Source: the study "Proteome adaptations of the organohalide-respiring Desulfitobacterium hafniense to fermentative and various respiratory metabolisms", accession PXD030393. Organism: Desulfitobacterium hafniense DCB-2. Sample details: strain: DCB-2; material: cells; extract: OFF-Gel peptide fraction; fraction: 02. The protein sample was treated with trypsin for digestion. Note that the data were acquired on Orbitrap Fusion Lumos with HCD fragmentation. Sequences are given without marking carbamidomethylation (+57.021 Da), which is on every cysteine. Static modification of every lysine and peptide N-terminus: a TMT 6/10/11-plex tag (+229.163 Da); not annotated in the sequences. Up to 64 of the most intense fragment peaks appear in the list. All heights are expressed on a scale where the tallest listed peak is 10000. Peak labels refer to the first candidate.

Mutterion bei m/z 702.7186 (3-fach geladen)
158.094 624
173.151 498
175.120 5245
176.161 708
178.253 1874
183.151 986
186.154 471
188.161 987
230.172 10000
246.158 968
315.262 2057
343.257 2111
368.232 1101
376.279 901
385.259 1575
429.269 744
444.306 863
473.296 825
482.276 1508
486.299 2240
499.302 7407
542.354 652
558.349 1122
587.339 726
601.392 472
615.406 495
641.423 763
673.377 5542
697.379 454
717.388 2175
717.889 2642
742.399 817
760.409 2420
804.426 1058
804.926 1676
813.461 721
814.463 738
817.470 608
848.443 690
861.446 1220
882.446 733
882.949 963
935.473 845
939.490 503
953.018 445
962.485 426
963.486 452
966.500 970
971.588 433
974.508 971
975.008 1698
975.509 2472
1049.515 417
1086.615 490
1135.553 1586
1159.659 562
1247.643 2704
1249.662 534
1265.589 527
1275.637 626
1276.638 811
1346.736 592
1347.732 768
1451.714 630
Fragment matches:
m/z 158.094: y1-NH3
m/z 175.120: y1
m/z 230.172: intact tag
m/z 315.262: a1
m/z 343.257: b1
m/z 368.232: y3-NH3
m/z 385.259: y3
m/z 444.306: b2
m/z 473.296: internal-DK
m/z 482.276: y4-NH3
m/z 486.299: y6++
m/z 499.302: y4
m/z 558.349: b3
m/z 587.339: internal-KDN
m/z 673.377: b4
m/z 717.388: y10++
m/z 717.889: y10++ isotope
m/z 742.399: b5-H2O
m/z 760.409: b5
m/z 804.426: b10++
m/z 804.926: b10++ isotope
m/z 848.443: internal-PYDKD
m/z 861.446: b11++
m/z 882.446: y13++
m/z 882.949: y13++ isotope
m/z 962.485: internal-PYDKDN
m/z 963.486: internal-PYDKDN isotope
m/z 971.588: y6
m/z 1086.615: y7
m/z 1135.553: b8
m/z 1346.736: y9
m/z 1347.732: y9 isotope
Possible identities:
1. ITNDSPYDKDNPIR [0.99]
Modifications: only the fixed ones; Chemical formula: C86[13C]8H150N22[15N]2O30; Error: +8.6 ppm; Explained intensity: 69%; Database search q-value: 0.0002; Source protein: DUF1905 domain-containing protein (Dhaf_2322, B8FTB9); Position in protein: 94-107; Protein's organism: Desulfitobacterium hafniense; Neutral mass: 2105.134 Da; Stretches of unproven order: P6-Y7, K9-D10, P12-I13